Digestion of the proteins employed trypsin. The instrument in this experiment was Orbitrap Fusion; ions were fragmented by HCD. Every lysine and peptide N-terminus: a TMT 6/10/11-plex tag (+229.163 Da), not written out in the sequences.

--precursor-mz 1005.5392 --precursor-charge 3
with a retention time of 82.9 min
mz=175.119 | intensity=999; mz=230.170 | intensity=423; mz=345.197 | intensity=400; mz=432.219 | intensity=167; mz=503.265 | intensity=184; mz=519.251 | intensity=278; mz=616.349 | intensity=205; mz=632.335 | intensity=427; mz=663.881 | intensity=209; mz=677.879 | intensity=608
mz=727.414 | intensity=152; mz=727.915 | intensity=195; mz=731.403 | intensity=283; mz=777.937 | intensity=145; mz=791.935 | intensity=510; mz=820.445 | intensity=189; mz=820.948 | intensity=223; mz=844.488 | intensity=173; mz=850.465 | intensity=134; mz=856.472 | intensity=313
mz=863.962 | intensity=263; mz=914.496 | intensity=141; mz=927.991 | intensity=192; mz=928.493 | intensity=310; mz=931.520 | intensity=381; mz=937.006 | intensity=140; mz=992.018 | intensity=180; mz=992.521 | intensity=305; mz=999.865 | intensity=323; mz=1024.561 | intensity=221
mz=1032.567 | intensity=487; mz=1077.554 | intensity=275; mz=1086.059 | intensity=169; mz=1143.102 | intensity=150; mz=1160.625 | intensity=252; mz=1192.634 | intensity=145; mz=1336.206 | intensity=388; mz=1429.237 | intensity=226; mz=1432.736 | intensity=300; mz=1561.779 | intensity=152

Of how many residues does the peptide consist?
Its length is 27 residues.

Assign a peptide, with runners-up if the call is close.
DASLTRPAIAEVEGSQQTSLVLSAADR
Conf.: 0.99

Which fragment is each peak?
* 175.119 = y1
* 432.219 = y4
* 519.251 = y5
* 632.335 = y6
* 731.403 = y7
* 844.488 = y8
* 931.520 = y9
* 1032.567 = y10
* 1160.625 = y11
* 1432.736 = y14
* 1561.779 = y15
* 345.197 = b1
* 503.265 = b3
* 616.349 = b4
* 677.879 = b11²⁺
* 727.414 = b12²⁺
* 791.935 = b13²⁺
* 820.445 = b14²⁺
* 863.962 = b15²⁺
* 927.991 = b16²⁺
* 992.018 = b17²⁺
* 1086.059 = b19²⁺
* 914.496 = y9-NH3
* 856.472 = b6-NH3
* 1024.561 = b8-NH3
* 1077.554 = b19-NH3²⁺
* 999.865 = precursor-NH3³⁺
* 230.170 = tag ion
* 727.915 = b12²⁺ isotope
* 820.948 = b14²⁺ isotope
* 928.493 = b16²⁺ isotope
* 992.521 = b17²⁺ isotope

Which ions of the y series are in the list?
y1, y4, y5, y6, y7, y8, y9, y10, y11, y14 and y15.

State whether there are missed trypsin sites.
No missed sites.